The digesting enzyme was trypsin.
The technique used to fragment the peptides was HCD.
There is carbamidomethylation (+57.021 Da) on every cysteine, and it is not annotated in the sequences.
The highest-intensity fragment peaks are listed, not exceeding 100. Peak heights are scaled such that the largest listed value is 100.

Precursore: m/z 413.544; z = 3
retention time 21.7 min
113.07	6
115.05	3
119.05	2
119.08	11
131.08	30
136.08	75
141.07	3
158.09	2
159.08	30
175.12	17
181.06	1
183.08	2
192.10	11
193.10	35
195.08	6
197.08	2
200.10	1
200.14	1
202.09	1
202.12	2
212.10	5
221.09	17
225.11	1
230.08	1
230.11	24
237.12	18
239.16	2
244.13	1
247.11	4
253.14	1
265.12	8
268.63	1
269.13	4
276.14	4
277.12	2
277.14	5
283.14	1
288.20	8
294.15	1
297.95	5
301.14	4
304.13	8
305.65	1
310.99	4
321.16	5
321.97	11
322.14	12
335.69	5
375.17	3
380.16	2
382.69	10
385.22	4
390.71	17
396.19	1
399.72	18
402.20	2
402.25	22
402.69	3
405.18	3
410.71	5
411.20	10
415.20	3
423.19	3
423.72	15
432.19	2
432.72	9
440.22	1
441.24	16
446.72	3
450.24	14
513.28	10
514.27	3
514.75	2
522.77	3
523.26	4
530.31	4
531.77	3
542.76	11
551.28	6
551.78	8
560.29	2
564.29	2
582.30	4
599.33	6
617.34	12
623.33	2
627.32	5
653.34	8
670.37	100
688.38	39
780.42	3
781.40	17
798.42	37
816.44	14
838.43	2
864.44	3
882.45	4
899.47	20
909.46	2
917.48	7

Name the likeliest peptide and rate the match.
TGYTQASQNIR (confidence 0.99)

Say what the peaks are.
a2: 131.08
immonium Y: 136.08
b2-H2O: 141.07
y1-NH3: 158.09
b2: 159.08
y1: 175.12
internal GY-CO: 193.10
internal QA: 200.10
internal TQ-CO: 202.12
internal TQ-H2O: 212.10
internal GY: 221.09
internal TQ: 230.11
internal YT-CO: 237.12
internal YT-H2O: 247.11
internal YT: 265.12
y2: 288.20
a3: 294.15
b3-H2O: 304.13
b3: 322.14
y6-H2O++: 335.69
y3-NH3: 385.22
y7-H2O++: 399.72
y3: 402.25
b4-H2O: 405.18
b4: 423.19
y8-H2O++: 450.24
y4-NH3: 513.28
y4: 530.31
y9-H2O++: 531.77
y10-H2O++: 560.29
y5-H2O: 599.33
y5: 617.34
y6-H2O: 670.37
y6: 688.38
y7-H2O: 798.42
y7: 816.44
y8-H2O: 899.47
y8: 917.48

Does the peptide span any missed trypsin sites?
No, none.

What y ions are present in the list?
y1, y2, y3, y4, y5, y6, y7 and y8.